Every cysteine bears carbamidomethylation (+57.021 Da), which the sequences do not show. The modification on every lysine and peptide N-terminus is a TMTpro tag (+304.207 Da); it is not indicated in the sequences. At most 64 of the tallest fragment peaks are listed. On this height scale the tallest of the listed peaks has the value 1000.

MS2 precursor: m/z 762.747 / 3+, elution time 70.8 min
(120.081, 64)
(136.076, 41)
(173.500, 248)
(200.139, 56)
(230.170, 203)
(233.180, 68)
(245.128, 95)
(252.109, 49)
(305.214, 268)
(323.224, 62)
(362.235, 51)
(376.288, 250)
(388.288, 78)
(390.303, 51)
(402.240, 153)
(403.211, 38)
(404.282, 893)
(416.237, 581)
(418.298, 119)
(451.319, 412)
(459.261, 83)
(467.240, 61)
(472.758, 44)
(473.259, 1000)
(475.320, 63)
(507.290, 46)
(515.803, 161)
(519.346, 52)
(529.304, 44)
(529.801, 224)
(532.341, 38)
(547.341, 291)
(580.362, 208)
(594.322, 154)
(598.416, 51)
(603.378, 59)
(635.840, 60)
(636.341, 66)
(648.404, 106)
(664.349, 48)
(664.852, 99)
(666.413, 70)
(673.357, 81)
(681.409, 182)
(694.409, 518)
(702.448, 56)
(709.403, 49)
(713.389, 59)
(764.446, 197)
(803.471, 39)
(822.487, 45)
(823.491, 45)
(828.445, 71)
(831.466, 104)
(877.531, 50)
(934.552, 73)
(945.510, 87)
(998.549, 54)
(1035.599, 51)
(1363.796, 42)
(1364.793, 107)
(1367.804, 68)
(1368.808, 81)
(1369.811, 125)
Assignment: LEFHNIETGIM[+15.9949]TEK
Conf.: 99%
Alternatives: n/a
Chemical formula: C89[13C]14H166N20[15N]4O31S; Matched intensity: 58%; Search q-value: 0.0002; Residues the ladder does not order: none
Peaks accounted for: 120.08 = imm. F | 252.11 = internal HN | 305.21 = intact tag | 390.30 = a1 | 416.24 = b4^2 | 418.30 = b1 | 451.32 = y1 | 473.26 = b5^2 | 519.35 = a2 | 529.80 = b6^2 | 547.34 = b2 | 580.36 = y2 | 594.32 = b7^2 | 635.84 = b8-H2O^2 | 636.34 = b8-H2O^2+i | 664.35 = b9-H2O^2 | 666.41 = a3 | 673.36 = b9^2 | 681.41 = y3 | 694.41 = b3 | 764.45 = y4-CH4SO | 803.47 = a4 | 828.45 = y4 | 831.47 = b4 | 877.53 = y5-CH4SO | 934.55 = y6-CH4SO | 945.51 = b5 | 998.55 = y6 | 1035.60 = y7-CH4SO
Further peaks fit a co-eluting peptide: GLGAVLEEK [z=2] - 475.32 = b2 | 532.34 = b3 | 603.38 = b4 | 702.45 = b5 | 709.40 = y3 | 822.49 = y4

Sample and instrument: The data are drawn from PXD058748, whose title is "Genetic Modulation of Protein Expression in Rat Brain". Sampled organism(s): Rattus norvegicus. Digested with trypsin. Acquisition: HCD on Orbitrap Fusion.